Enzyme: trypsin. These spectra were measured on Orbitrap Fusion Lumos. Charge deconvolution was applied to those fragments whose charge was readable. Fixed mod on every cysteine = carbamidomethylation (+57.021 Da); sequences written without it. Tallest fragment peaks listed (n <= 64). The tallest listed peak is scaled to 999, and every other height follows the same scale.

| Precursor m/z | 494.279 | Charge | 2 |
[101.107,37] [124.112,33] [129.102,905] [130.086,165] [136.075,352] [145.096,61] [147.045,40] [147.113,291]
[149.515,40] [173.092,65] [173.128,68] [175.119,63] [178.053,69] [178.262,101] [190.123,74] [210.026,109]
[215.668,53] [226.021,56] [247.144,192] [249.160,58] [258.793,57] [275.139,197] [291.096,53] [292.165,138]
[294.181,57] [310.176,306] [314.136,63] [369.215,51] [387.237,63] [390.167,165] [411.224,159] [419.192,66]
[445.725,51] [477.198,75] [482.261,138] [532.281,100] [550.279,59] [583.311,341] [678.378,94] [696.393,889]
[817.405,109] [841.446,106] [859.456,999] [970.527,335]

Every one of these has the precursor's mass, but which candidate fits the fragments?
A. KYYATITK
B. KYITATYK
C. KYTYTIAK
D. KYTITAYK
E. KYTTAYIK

KYITATYK (B).

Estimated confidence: 99%
Fragment assignments:
101.107	a1+
129.102	y1-H2O+
130.086	y1-NH3+
136.075	Y immonium
145.096	TA-CO internal
147.113	y1+
173.092	TA internal
275.139	b2-NH3+
292.165	b2+
310.176	y2+
387.237	b3-H2O+
411.224	y3+
482.261	y4+
583.311	y5+
678.378	b6+
696.393	y6+
841.446	b7+
859.456	y7+